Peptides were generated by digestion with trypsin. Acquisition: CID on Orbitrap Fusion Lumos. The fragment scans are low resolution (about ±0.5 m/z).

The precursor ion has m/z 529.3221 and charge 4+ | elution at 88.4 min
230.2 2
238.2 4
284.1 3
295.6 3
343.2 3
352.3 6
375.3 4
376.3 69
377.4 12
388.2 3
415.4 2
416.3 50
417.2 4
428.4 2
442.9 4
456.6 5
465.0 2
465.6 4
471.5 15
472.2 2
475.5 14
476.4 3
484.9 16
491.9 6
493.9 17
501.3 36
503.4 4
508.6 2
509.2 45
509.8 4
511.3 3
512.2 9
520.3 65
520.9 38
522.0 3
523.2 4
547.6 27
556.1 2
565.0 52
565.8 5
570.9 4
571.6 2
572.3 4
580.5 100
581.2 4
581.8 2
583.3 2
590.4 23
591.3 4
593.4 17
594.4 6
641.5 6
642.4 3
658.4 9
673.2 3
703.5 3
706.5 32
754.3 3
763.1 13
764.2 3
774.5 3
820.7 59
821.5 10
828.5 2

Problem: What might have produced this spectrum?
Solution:
1. [+229.1629]-LEGELK[+229.1629]GPELDVK[+229.1629] (prob. 99%)

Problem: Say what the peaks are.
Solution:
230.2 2 none
238.2 4 none
284.1 3 none
295.6 3 none
343.2 3 b1
352.3 6 none
375.3 4 none
376.3 69 y1
377.4 12 y1 iso1
388.2 3 none
415.4 2 none
416.3 50 none
417.2 4 none
428.4 2 none
442.9 4 none
456.6 5 none
465.0 2 none
465.6 4 none
471.5 15 none
472.2 2 b2
475.5 14 y2
476.4 3 y2 iso1
484.9 16 y7-H2O++
491.9 6 none
493.9 17 y7++
501.3 36 a3
503.4 4 none
508.6 2 none
509.2 45 none
509.8 4 none
511.3 3 none
512.2 9 none
520.3 65 none
520.9 38 none
522.0 3 none
523.2 4 none
547.6 27 none
556.1 2 none
565.0 52 b6++
565.8 5 none
570.9 4 none
571.6 2 none
572.3 4 none
580.5 100 none
581.2 4 none
581.8 2 none
583.3 2 none
590.4 23 y3
591.3 4 y3 iso1
593.4 17 b7++
594.4 6 none
641.5 6 none
642.4 3 none
658.4 9 b4
673.2 3 none
703.5 3 y4
706.5 32 b9++
754.3 3 none
763.1 13 b10++
764.2 3 none
774.5 3 none
820.7 59 b11++
821.5 10 none
828.5 2 none